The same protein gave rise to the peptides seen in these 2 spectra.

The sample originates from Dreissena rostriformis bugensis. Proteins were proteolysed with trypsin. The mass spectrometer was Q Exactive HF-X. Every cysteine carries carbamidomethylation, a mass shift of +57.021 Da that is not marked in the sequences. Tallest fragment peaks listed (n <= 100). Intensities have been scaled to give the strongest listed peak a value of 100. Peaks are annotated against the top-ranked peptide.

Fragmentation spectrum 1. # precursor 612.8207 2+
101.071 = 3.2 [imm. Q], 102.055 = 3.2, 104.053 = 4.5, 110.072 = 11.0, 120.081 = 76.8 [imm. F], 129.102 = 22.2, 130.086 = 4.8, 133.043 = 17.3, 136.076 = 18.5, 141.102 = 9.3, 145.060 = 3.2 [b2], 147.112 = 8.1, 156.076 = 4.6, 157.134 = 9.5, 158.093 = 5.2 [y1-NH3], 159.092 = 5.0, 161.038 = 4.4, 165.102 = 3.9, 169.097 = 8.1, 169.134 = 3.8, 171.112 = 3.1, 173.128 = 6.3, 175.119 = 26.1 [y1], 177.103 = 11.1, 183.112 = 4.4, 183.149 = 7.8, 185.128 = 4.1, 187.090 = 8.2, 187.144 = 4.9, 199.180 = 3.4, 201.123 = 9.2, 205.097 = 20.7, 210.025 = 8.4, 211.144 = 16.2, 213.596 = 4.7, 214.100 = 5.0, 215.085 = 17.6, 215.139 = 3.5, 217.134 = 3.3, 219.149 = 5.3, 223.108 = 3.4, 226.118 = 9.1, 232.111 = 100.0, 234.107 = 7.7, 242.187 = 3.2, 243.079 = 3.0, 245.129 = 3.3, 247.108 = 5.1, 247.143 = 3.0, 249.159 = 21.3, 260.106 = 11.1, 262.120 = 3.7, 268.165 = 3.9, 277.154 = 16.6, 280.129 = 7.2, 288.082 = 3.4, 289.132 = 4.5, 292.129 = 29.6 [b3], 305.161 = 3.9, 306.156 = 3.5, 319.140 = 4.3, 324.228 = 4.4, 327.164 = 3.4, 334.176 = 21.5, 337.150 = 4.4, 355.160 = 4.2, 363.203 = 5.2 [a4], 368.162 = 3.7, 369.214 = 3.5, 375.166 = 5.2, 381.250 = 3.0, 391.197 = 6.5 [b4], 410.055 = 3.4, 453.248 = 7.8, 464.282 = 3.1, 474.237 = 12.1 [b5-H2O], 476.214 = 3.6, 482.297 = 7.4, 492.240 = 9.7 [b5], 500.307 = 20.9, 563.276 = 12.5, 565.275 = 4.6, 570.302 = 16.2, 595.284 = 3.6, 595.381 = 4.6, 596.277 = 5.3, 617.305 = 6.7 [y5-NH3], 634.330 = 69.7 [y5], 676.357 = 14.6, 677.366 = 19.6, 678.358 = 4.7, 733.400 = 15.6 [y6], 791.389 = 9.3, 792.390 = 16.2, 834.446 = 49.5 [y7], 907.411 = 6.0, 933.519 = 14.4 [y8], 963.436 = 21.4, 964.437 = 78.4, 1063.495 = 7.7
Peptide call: SGFVTVPQFSR
Estimated probability: 0.99
Probably co-isolated: CVGDDIAWMR, charge 2, m/z 611.77; its peaks: b2 260.106, y4 563.276, y5 676.357, y6 791.389, y8 963.436

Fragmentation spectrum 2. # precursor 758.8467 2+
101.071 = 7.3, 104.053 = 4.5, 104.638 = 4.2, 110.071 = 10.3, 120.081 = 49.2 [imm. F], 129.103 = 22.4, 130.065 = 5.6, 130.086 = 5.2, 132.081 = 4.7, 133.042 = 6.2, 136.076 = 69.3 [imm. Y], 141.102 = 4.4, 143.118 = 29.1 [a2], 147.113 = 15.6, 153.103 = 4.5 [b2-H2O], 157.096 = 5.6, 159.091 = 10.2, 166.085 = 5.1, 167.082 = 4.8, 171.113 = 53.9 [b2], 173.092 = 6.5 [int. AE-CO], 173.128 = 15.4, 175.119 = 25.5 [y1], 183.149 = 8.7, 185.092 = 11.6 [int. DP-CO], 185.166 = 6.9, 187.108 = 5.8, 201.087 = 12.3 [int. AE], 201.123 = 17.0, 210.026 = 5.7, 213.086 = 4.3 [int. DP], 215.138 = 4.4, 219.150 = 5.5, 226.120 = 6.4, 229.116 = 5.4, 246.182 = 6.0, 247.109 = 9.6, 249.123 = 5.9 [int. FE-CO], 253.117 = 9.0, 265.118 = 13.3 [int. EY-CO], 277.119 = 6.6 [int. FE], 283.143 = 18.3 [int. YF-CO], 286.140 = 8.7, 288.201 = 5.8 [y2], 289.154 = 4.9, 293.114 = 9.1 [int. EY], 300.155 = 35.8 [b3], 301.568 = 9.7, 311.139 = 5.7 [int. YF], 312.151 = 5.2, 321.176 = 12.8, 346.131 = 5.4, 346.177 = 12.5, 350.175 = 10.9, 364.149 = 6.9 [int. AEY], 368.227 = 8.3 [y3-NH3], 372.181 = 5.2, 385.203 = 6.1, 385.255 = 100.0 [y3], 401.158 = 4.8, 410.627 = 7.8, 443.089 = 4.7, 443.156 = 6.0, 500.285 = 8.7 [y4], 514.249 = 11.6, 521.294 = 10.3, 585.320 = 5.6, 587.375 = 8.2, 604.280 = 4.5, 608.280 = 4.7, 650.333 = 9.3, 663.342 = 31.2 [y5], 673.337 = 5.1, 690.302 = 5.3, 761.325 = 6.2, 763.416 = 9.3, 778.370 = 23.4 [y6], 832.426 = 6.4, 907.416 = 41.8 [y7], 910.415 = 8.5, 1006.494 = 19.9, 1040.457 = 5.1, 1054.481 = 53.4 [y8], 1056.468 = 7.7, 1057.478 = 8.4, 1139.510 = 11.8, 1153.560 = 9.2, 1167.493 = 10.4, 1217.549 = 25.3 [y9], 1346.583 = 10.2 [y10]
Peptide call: VAEYFEDYDPLR
Estimated probability: 0.90

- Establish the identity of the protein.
  EF-hand domain-containing protein (DPMN_181671, A0A9D4I4M4, Dreissena polymorpha).

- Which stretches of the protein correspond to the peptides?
  SGFVTVPQFSR (57-67), VAEYFEDYDPLR (516-527).

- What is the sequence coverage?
  The protein has 949 residues and they cover 23 of them (2%).